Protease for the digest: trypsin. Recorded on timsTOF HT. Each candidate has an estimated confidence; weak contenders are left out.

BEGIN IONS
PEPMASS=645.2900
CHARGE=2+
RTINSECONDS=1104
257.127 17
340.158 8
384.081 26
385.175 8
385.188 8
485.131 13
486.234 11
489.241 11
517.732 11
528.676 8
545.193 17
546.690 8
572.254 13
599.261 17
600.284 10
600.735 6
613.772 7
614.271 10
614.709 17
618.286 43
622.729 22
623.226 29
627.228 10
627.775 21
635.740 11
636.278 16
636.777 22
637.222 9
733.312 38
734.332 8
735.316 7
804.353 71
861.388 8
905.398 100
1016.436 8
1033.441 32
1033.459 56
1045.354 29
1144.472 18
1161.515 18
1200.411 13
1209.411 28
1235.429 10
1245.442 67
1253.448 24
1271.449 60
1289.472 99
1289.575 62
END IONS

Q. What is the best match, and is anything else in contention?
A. (+57.02)-AQQTADEANER - 85%

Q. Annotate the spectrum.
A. {"b_2": 257.127, "b_3": 385.188, "b_4": 486.234, "y_4": 489.241, "y_10-H2O²⁺": 572.254, "y_5-H2O": 600.284, "y_5": 618.286, "precursor-H2O²⁺": 636.278, "precursor-NH3²⁺": 636.777, "y_6": 733.312, "y_7": 804.353, "y_8": 905.398, "y_9-NH3": 1016.436, "y_9": 1033.459, "y_10": 1161.515, "precursor": 1289.575}